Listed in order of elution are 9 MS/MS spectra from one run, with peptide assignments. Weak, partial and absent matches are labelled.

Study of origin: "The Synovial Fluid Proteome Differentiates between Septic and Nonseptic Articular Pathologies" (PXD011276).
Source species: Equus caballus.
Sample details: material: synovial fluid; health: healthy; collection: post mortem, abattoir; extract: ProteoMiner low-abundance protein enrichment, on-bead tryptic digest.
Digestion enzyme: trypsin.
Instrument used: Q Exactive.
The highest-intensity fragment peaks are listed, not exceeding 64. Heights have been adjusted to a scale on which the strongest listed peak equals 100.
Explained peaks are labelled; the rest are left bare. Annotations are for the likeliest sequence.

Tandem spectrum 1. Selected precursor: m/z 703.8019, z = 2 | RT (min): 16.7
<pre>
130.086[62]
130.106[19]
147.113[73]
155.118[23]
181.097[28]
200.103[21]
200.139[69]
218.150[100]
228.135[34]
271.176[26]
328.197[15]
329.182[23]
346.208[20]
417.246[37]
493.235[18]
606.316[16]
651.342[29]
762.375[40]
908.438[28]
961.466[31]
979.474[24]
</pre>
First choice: no confident match
Precursor neutral mass: 1405.589 Da

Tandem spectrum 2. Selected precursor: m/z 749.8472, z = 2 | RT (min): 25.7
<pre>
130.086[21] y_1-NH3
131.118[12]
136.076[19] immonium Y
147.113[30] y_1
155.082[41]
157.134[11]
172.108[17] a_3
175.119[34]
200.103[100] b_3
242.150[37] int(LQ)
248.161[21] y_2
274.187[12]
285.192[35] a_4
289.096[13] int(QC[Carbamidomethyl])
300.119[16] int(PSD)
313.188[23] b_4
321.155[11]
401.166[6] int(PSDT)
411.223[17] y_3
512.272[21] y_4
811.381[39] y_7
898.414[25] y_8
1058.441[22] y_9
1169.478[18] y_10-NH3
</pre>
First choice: AGALQC[Carbamidomethyl]SPSDTYTK, 99%
Modifications: carbamidomethylation on C6; Protein match: Talin 1 (TLN1, A0A9L0T6A2); Residues: 1934-1947; Precursor neutral mass: 1497.680 Da

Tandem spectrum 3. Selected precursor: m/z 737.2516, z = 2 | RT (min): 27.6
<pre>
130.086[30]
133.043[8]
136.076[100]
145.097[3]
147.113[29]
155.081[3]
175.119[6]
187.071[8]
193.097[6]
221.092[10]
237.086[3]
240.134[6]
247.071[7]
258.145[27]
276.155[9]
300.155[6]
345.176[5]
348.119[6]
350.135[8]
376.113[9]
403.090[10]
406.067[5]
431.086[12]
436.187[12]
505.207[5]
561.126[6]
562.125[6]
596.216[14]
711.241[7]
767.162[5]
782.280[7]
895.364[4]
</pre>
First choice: no confident match
Precursor neutral mass: 1472.489 Da

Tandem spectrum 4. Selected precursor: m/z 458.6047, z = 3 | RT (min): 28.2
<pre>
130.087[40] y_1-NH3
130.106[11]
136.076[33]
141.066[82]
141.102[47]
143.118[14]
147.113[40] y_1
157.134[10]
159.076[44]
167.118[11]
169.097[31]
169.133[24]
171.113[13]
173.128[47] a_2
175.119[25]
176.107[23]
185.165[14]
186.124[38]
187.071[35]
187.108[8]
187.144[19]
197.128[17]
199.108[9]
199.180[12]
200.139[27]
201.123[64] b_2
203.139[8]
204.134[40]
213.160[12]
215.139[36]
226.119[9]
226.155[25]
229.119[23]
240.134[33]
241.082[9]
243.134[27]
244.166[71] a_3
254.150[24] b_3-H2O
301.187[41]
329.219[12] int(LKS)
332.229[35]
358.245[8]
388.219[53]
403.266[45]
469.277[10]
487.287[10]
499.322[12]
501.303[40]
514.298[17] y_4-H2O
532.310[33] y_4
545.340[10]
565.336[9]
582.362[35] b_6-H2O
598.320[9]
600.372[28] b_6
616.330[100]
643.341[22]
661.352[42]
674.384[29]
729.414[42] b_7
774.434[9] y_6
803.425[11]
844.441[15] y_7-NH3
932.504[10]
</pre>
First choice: ISALKSEIQKEK, 70%
Precursor neutral mass: 1372.792 Da

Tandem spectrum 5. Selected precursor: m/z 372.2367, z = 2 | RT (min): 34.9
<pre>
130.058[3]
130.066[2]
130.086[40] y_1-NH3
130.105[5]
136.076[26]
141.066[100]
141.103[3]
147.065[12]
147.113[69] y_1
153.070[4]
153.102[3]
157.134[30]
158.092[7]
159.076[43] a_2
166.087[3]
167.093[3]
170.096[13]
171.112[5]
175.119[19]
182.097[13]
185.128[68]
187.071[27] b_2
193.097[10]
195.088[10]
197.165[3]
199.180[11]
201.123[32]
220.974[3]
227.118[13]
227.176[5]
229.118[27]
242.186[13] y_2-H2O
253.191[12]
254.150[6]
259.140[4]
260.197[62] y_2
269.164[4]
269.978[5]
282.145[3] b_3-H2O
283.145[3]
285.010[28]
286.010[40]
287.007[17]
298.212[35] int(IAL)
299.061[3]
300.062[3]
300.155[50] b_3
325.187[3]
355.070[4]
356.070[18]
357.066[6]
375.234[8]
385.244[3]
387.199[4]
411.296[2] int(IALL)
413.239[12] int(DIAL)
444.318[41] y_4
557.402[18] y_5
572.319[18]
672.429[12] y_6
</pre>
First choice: ADIALLK, 35%; or ADIALIK, 35%
Precursor neutral mass: 742.459 Da

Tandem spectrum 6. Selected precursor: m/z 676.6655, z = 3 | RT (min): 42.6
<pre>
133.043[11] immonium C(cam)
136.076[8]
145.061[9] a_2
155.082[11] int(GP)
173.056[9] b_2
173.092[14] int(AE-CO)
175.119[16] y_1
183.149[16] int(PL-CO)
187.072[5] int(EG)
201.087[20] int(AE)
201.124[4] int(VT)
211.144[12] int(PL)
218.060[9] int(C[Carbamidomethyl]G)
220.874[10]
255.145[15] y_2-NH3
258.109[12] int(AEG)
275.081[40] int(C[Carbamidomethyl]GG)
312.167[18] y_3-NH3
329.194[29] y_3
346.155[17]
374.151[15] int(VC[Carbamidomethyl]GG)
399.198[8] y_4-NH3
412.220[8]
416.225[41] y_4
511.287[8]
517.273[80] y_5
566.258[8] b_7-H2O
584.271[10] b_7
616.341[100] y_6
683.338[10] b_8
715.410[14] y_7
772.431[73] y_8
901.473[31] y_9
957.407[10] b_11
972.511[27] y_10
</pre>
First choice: GDSGGPLVC[Carbamidomethyl]GGVAEGVVTSGPR, 99%
Modifications: carbamidomethylation on C9; Protein match: Complement factor D (A0A3Q2LBP6); Residues: 367-388; Precursor neutral mass: 2026.975 Da

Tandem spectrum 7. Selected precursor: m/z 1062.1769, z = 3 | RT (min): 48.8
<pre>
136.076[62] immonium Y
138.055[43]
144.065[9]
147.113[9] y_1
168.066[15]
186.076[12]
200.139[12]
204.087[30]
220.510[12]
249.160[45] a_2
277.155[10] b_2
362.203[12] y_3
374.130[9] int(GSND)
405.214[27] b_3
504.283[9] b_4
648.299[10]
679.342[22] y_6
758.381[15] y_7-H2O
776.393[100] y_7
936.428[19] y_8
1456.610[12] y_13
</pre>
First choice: YIQVVYLHNNNISAVGSNDFC[Carbamidomethyl]PPGYNTK, 90%
Modifications: carbamidomethylation on C21; Protein match: Decorin (DCN, O46542); Residues: 294-321; Precursor neutral mass: 3183.509 Da

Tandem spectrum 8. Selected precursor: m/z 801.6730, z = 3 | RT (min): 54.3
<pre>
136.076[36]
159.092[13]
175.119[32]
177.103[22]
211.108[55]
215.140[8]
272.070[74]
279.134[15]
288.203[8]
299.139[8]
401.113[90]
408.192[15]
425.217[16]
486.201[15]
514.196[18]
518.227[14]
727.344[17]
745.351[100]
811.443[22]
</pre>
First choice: unidentified
Precursor neutral mass: 2401.997 Da

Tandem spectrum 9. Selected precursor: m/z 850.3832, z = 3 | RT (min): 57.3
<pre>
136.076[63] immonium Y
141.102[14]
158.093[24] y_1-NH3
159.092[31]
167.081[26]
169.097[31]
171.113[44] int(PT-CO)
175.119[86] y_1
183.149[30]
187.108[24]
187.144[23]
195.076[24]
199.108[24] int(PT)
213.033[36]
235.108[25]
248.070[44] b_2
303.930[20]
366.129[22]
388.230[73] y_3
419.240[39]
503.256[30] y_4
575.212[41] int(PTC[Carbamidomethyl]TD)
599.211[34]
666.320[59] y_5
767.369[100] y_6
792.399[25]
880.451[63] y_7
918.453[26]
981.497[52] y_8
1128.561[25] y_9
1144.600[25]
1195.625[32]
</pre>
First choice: SC[Carbamidomethyl]PTC[Carbamidomethyl]TDSLLNGDFTITYDVNR, 90%
Modifications: carbamidomethylation on C2 and carbamidomethylation on C5; Protein match: Inter-alpha-trypsin inhibitor heavy chain H3 (ITIH3, F7AE68); Residues: 228-249; Precursor neutral mass: 2548.128 Da